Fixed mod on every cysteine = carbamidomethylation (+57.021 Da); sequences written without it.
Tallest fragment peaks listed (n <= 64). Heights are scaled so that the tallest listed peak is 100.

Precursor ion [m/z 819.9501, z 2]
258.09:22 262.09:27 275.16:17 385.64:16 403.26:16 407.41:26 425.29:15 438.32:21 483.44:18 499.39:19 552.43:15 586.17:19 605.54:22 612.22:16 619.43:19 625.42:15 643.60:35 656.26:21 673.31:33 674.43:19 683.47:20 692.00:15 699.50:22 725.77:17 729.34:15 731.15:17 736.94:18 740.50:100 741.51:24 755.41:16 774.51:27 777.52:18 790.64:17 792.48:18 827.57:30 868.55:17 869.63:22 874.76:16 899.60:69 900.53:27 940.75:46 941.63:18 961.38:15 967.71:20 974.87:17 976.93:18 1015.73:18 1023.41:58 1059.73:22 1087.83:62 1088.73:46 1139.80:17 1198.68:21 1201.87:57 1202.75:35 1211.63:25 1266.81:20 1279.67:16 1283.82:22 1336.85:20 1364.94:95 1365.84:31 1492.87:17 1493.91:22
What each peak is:
275.16,y2
438.32,y3
552.43,y4
586.17,y9(2+)
625.42,b5
699.50,y5
740.50,b6
741.51,b6 M+1
827.57,b7
899.60,y7
900.53,y7 M+1
940.75,b8
941.63,b8 M+1
1087.83,b9
1088.73,b9 M+1
1201.87,b10
1202.75,b10 M+1
1266.81,y10-NH3
1283.82,y10
1364.94,b11
1365.84,b11 M+1
1492.87,b12
Best match: INKLRDSLFNYQK (99%)
Precursor mass error: -2.0 ppm | Bonds covered: 10 of 12 | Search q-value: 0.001 | Observed mass: 1637.886 Da | Order not fixed by the main ion series: I1-K3

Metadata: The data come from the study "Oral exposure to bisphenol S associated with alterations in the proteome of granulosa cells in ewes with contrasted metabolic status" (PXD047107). Organism of origin: Ovis aries. The study examines how chronic oral bisphenol S exposure (0 or 50 µg/kg/day) affects the granulosa cell proteome of ewes on restricted or well-fed diets, in a 2x2 design with 4 pooled biological replicates per group. Conditions of this sample: strain: Ile-de-France; material: granulosa cells from preovulatory follicles; fraction: gel band 4. Cleaved with trypsin. The peptides were measured on LTQ Orbitrap Velos. MS2 resolution: low (0.5 m/z tolerance).